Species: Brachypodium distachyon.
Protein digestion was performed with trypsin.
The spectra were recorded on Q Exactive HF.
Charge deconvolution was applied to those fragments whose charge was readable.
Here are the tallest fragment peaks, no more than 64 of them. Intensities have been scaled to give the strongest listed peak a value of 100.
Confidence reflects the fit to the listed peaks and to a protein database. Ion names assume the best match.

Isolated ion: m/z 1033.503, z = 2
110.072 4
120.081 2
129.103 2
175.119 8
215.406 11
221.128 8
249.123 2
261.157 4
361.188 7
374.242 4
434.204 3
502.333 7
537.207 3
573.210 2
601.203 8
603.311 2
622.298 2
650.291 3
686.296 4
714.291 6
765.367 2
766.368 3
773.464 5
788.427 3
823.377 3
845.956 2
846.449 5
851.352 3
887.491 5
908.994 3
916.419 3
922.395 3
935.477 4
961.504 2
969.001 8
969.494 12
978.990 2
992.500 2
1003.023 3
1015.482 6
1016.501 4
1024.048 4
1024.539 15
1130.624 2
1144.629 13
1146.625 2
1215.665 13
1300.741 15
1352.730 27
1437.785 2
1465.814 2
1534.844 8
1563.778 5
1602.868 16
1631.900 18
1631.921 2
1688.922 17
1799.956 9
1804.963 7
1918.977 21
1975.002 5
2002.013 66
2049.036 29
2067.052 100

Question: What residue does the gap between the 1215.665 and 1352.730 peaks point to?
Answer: Peak-to-peak difference 137.065; matches histidine (H), residue mass 137.059.

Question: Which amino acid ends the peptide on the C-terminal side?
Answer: Residue: arginine (R).

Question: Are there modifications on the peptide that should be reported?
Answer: Yes, this peptide carries oxidation on M1.

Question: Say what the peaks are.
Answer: y13 at 1352.730; y19 at 1918.977; y15 at 1602.868; y12 at 1215.665; y11 at 1144.629; b6 at 601.203; y1 at 175.119; y3 at 361.188; b7 at 714.291; y8 at 887.491; a7 at 686.296; imm H at 110.072; b6-CH4SO at 537.207; b8 at 851.352; b7-CH4SO at 650.291; y7 at 788.427; b9 at 922.395; y5 at 603.311; a6 at 573.210; y14 at 1465.814

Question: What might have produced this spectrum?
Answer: M[+15.9949]SGGDHIHAGTVVGKLEGER - 0.99

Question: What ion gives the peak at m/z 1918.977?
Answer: The ion at m/z 1918.977 is y19, corresponding to the last 19 residues (SGGDHIHAGTVVGKLEGER), charge 1+.